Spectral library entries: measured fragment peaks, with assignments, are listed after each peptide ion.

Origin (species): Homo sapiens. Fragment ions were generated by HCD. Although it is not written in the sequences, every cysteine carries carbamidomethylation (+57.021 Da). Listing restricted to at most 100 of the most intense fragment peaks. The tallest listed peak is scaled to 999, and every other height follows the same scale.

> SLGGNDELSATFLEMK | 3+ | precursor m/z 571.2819
119.85|18
120.08|221 (imm(F))
129.05|24
129.10|72 (y1-H2O)
130.09|38 (y1-NH3)
131.08|53
131.29|23
142.80|21
146.02|22
147.11|186 (y1)
157.13|29
169.98|23
173.13|999 (a2)
183.11|42 (b2-H2O)
184.07|31
199.18|37
201.12|345 (b2)
213.99|34
215.14|38 (internal EL-CO)
217.08|34
221.13|51 (internal TF-CO)
227.18|37
230.08|39 (internal ND)
232.01|47
243.14|51 (internal EL)
244.09|37
244.17|142
249.12|71 (internal TF)
249.57|29
261.16|37 (internal FL)
278.15|263 (y2)
278.72|28
283.53|34
284.01|149
344.12|76 (internal GGND)
389.19|202 (y3-H2O)
390.21|53 (internal FLE)
394.18|36
405.42|54
407.20|222 (y3)
428.14|41
438.13|36
454.73|53 (y8-H2O(2+))
454.97|323
455.16|42
465.96|66
473.16|70
479.97|149
480.97|33
497.00|58
509.20|68
509.99|49
520.29|326 (y4)
544.24|42 (b6)
551.21|45
606.69|36
633.36|43
638.25|147
655.27|147 (b7-H2O)
656.26|137 (b7-NH3)
667.35|390 (y5)
673.27|225
768.40|435 (y6)
824.60|36
839.44|358 (y7)
908.45|195 (y8-H2O)
914.58|51
926.47|555 (y8)
1021.55|59 (y9-H2O)
1163.08|44
How sure: 0.99